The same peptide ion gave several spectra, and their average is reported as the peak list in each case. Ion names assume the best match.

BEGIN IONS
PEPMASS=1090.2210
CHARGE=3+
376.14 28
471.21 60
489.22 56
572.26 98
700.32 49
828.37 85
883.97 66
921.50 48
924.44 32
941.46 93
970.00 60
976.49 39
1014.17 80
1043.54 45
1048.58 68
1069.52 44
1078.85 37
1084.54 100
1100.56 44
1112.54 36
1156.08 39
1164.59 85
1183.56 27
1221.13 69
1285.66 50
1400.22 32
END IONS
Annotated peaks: 471.21: b4, 572.26: b5, 700.32: b6, 828.37: b7, 883.97: y16++, 924.44: b8-NH3, 941.46: b8, 970.00: y18++, 1014.17: y27+++, 1043.54: y19++, 1069.52: b9, 1084.54: precursor-NH3+++, 1100.56: y20++, 1112.54: y10, 1156.08: y21-NH3++, 1164.59: y21++, 1183.56: b10, 1221.13: y22++
What it could be:
* DINQTQQIQNFGDPFVLVVHEGETLAEVK - 90%
Calculated monoisotopic mass: 3267.6412 Da | Explained intensity: 76% | Cleavages seen: 11 of 28

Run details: The sample was sourced from Zea mays. Spectra were acquired by CID fragmentation.